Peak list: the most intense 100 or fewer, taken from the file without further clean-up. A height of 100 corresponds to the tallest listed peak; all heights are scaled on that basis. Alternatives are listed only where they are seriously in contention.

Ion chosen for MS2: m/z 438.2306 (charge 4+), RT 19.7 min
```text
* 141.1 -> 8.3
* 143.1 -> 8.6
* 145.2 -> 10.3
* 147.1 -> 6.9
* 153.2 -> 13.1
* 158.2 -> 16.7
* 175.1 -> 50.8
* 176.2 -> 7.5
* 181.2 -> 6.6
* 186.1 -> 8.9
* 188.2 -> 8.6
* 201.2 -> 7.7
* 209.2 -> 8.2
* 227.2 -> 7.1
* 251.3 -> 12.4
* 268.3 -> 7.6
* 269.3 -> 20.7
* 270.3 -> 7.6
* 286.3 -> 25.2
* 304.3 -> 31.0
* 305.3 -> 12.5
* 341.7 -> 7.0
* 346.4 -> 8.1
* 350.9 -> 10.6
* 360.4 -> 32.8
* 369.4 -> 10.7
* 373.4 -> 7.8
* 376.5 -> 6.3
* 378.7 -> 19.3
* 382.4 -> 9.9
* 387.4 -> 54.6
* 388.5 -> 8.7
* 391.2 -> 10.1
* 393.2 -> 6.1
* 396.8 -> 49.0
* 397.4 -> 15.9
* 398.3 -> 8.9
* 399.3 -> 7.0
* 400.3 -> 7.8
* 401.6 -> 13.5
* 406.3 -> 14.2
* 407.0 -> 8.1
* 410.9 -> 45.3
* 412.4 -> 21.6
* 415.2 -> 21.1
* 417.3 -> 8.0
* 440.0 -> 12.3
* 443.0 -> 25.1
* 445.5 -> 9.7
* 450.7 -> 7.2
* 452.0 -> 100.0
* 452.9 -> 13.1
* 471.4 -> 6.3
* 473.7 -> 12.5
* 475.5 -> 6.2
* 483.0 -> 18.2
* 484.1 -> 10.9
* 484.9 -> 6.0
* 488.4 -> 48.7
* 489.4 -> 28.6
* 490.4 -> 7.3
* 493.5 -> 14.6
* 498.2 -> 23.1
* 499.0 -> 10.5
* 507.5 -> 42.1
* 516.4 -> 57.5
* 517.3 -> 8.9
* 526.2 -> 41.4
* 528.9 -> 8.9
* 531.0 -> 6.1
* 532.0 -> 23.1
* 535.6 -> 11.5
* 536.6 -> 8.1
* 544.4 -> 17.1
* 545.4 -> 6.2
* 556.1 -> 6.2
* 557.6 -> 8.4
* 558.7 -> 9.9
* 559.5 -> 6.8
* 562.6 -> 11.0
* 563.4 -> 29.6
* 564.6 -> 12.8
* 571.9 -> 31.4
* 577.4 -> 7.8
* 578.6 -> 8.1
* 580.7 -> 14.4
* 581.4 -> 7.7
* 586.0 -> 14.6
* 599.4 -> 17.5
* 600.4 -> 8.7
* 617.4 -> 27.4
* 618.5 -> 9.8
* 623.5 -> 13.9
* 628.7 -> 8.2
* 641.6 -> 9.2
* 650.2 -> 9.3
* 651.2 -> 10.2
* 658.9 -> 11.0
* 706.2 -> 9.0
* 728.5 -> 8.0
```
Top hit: [iTRAQ8plex]-EEREEREALER (confidence 99%)
Modifications: an iTRAQ 8-plex tag on the N-terminus | Chemical formula: C64[13C]7H120N23[15N]O27 | Monoisotopic mass: 1748.8960 Da | Precursor mass error: -1.5 ppm | Explained intensity: 36% | Protein: UBX domain-containing protein 1 (Ubxn1, Q499N6) | Position in protein: 110-120
Annotated peaks:
452.0 y(7)^2
516.4 y(8)^2
387.4 y(6)^2
175.1 y(1)
396.8 y(9)^3
488.4 y(4)
526.2 b(10)^3
360.4 b(3)^2
304.3 y(2)
563.4 b(2)
617.4 y(5)
158.2 y(1)-NH3
406.3 a(1)
618.5 y(5) iso1
417.3 y(3)

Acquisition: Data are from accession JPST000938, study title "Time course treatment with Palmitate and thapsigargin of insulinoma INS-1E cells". Organism(s): Rattus rattus. Enzymatic digestion was performed using trypsin. The instrument in this experiment was LTQ Orbitrap Velos; ions were fragmented by CID. Low-resolution MS/MS; allow 0.5 m/z on fragment masses.